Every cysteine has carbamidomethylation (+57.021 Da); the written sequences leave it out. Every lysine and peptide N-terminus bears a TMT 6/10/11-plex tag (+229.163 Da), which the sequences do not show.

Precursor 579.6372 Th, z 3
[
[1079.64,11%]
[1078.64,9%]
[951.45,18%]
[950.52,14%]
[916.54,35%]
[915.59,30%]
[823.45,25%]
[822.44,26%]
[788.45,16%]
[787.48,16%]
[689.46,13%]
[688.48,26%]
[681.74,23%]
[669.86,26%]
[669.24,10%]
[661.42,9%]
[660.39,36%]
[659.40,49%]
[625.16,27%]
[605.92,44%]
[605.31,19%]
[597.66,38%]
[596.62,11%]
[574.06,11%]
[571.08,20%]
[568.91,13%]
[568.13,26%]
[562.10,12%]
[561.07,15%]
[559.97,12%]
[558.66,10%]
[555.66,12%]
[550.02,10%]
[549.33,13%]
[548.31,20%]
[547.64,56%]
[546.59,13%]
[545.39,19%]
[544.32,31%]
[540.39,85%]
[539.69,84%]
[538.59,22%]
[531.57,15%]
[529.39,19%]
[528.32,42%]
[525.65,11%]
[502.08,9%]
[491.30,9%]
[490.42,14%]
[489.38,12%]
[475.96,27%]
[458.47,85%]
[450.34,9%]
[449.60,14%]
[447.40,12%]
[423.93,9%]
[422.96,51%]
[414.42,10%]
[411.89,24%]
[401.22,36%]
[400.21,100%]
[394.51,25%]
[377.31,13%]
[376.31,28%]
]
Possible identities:
1. AVSSNVGAYMQPGAR, 99%
Chemical formula: C71[13C]4H122N21[15N]O23S
Error: +1.1 ppm
Matched intensity: 44%
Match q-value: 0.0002
Protein: Tuftelin-interacting protein 11 (TFIP11, Q9UBB9)
Position in protein: 714-728
Observed mass: 1735.890 Da
Stretches of unproven order: A1-N5, P12-R15
Ion assignments:
  400.21 y4
  528.32 y5 +Q
  659.40 y6 +M
  822.44 y7 +Y
  411.89 y7++
  447.40 y8++ +A
  950.52 y9 +G
  475.96 y9++
  688.48 b5
  787.48 b6 +V
  422.96 b7++ +G
  915.59 b8 +A
  458.47 b8++
  1078.64 b9 +Y
  539.69 b9++
  605.31 b10++ +M
  669.24 y13++ or b11++
  401.22 y4 iso1
  529.39 y5 iso1
  689.46 b5 iso1

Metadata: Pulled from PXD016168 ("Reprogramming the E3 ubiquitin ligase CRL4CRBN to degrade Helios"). The analysed material came from Homo sapiens. Experimental condition: run type: fraction series; strain: Jurkat; material: cells; health: T-cell acute lymphoblastic leukemia cell line; time: 4 hours; tmt channels: vehicle (DMSO) x3, ALV1 1 µM, ALV2 1 µM; fraction: 23. The peptides result from digestion with trypsin. Instrument = Orbitrap Fusion Lumos; fragmentation = CID. Fragment tolerance: 0.5 m/z.